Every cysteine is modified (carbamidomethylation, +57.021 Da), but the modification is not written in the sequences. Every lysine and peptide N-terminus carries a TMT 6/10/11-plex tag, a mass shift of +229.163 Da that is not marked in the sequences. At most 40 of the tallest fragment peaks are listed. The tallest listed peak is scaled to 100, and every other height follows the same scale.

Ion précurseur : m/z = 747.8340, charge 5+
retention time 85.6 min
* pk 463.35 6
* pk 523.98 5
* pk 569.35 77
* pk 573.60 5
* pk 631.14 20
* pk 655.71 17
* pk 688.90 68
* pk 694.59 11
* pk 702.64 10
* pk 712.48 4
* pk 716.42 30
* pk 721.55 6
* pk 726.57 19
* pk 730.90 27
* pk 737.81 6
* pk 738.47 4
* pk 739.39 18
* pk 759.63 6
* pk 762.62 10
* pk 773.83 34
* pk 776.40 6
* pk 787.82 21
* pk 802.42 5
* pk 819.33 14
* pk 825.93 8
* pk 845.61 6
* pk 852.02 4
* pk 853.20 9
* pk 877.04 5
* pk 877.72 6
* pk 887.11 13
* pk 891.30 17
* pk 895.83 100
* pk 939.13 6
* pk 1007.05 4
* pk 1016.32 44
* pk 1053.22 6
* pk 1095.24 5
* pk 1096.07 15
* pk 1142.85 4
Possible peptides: {"TASVLSKDDVAPESGDTTVKKPESK": "secure, 99%"}
Molecular formula: C149[13C]20H285N34[15N]5O53; Calculated monoisotopic mass: 3734.1328 Da; Explained intensity: 34%; Source protein: Ribosomal L1 domain-containing protein 1 (RSL1D1, O76021); Protein positions: 312-336; Organism: Homo sapiens; Observed mass: 3734.134 Da
Peaks accounted for:
* pk 463.35 6 [y2]
* pk 523.98 5 [y5^2]
* pk 569.35 77 [unknown]
* pk 573.60 5 [b7^2]
* pk 631.14 20 [b8^2]
* pk 655.71 17 [y12^3]
* pk 688.90 68 [unknown]
* pk 694.59 11 [unknown]
* pk 702.64 10 [y6^2]
* pk 712.48 4 [unknown]
* pk 716.42 30 [unknown]
* pk 721.55 6 [unknown]
* pk 726.57 19 [unknown]
* pk 730.90 27 [y14^3]
* pk 737.81 6 [unknown]
* pk 738.47 4 [unknown]
* pk 739.39 18 [unknown]
* pk 759.63 6 [unknown]
* pk 762.62 10 [unknown]
* pk 773.83 34 [b11^2]
* pk 776.40 6 [unknown]
* pk 787.82 21 [y16^3]
* pk 802.42 5 [y8^2]
* pk 819.33 14 [unknown]
* pk 825.93 8 [y17^3]
* pk 845.61 6 [unknown]
* pk 852.02 4 [unknown]
* pk 853.20 9 [y9^2]
* pk 877.04 5 [unknown]
* pk 877.72 6 [unknown]
* pk 887.11 13 [unknown]
* pk 891.30 17 [unknown]
* pk 895.83 100 [unknown]
* pk 939.13 6 [y11^2]
* pk 1007.05 4 [unknown]
* pk 1016.32 44 [b16^2]
* pk 1053.22 6 [unknown]
* pk 1095.24 5 [unknown]
* pk 1096.07 15 [y14^2]
* pk 1142.85 4 [unknown]

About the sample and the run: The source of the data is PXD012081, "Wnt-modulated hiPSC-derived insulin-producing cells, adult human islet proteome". Biological source: Homo sapiens. Sample details: run type: fraction series; material: hiPSC-derived pancreatic endocrine cells and adult pancreatic islets (mixed in TMT pool); extract: basic pH reversed-phase peptide fraction. Peptides were generated by digestion with trypsin. Mass spectrometer: Orbitrap Fusion. Fragmentation method: CID. MS2 resolution: low (0.5 m/z tolerance).